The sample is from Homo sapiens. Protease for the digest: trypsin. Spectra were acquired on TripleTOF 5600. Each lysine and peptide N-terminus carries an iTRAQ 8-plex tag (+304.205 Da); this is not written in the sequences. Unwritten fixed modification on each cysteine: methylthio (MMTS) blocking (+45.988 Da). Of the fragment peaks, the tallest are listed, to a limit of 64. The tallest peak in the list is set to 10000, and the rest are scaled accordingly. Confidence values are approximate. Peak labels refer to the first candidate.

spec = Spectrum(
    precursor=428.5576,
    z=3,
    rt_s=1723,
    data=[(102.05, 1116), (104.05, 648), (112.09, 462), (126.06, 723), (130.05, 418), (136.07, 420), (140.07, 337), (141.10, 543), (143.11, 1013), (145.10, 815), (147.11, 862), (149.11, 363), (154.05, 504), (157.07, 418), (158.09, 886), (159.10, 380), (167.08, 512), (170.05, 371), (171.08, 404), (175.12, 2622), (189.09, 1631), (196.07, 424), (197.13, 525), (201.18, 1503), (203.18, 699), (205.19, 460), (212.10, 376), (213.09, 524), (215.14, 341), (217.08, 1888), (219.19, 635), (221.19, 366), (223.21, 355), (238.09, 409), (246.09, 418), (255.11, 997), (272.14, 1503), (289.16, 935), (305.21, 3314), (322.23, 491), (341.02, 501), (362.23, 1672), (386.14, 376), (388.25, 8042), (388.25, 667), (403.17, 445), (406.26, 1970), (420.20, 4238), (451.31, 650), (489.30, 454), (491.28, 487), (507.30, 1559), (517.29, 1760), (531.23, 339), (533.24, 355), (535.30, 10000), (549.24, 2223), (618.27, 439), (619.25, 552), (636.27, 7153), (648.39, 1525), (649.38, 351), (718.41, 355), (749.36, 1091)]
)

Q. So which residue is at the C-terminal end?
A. R, that is, arginine.

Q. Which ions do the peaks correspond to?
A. 175.12 y1; 289.16 y2; 420.20 y3; 549.24 y4; 636.27 y5; 749.36 y6; 406.26 b1; 535.30 b2; 648.39 b3; 158.09 y1-NH3; 272.14 y2-NH3; 403.17 y3-NH3; 531.23 y4-H2O; 618.27 y5-H2O; 619.25 y5-NH3; 517.29 b2-H2O; 507.30 a2; 189.09 int. SE-CO; 217.08 int. SE; 246.09 int. MN; 102.05 immonium E; 104.05 immonium M; 112.09 immonium R-NH3; 305.21 cleaved tag

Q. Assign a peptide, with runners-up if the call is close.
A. TEISEMNR (prob. 99%)

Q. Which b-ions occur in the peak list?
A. b1, b2 and b3.